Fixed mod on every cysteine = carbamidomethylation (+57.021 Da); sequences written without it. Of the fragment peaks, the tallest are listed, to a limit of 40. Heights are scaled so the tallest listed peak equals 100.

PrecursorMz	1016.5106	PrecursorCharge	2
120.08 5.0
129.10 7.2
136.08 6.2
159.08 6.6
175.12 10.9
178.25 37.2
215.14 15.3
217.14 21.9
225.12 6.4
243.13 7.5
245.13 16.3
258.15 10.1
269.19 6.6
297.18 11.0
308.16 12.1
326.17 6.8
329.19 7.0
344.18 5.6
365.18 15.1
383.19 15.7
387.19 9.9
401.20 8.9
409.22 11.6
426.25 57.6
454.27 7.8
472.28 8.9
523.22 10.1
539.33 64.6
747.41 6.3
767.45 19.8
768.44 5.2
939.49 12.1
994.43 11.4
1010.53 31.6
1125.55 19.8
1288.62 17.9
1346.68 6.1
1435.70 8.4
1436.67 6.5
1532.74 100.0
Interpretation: ELTGVPFYDAGDLDLPPGR (0.99)
Mods: none
Formula: C92H138N22O30
Monoisotopic mass: 2030.9949 Da
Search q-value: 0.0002
Precursor neutral mass: 2031.007 Da
Order taken from the database: E1-L2, G11-D12, L13-D14, P17-G18
What each peak is: y1 = 175.12; y3 = 329.19; y4 = 426.25; y5 = 539.33; y7 = 767.45; y9 = 939.49; y10 = 1010.53; y11 = 1125.55; y12 = 1288.62; y13 = 1435.70; y14 = 1532.74; b2 = 243.13; b3 = 344.18; b4 = 401.20; y4-NH3 = 409.22; b2-H2O = 225.12; b3-H2O = 326.17; b4-H2O = 383.19; a2 = 215.14; int. TG = 159.08; int. PF-CO = 217.14; int. PF = 245.13; int. TGV = 258.15; int. PFYD = 523.22; F immonium = 120.08; Y immonium = 136.08

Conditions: Sample source (organism): Moorella thermoacetica ATCC 39073. Experimental condition: strain: ATCC 39073. Proteins were cut into peptides with trypsin. Instrument: Orbitrap Fusion Lumos, HCD.